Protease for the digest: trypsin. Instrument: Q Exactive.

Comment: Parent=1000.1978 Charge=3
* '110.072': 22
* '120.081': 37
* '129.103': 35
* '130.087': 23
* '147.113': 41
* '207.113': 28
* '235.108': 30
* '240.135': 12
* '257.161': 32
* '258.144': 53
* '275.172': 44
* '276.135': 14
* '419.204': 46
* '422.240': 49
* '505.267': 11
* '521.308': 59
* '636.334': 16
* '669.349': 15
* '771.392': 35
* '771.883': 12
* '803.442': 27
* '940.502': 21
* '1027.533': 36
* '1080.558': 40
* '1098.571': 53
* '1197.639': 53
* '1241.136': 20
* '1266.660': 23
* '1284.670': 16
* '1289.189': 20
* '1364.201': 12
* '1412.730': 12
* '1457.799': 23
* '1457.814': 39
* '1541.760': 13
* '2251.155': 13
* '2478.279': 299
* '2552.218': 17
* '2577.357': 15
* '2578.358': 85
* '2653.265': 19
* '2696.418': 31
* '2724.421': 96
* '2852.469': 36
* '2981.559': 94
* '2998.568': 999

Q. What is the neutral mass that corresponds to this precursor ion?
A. Applying (m/z − 1.00728) × 3 yields 2997.572 Da.

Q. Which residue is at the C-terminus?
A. Residue: lysine (K).

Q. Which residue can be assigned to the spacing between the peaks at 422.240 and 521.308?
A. Observed 99.068, residue mass 99.068, matched to valine (V).

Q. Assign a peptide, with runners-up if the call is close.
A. RFDLSALHSAVSAGEPLNREVIDVFQK
Confidence in the match: 0.99

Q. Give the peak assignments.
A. immonium H 110.07; immonium F 120.08; y1-H2O 129.10; y1-NH3 130.09; y1 147.11; y2-H2O 257.16; y2-NH3 258.14; y2 275.17; int FQ 276.14; b3 419.20; y3 422.24; b9-H2O²⁺ 505.27; y4 521.31; y5 636.33; b13-H2O²⁺ 669.35; b15²⁺ 771.39; b7 803.44; b8 940.50; b9 1027.53; b10-H2O 1080.56; b10 1098.57; b11 1197.64; b12-H2O 1266.66; b12 1284.67; b14 1412.73; y12 1457.81; b15 1541.76; b23 2478.28; b24 2577.36; a25 2696.42; b25 2724.42; b26 2852.47; prec 2998.57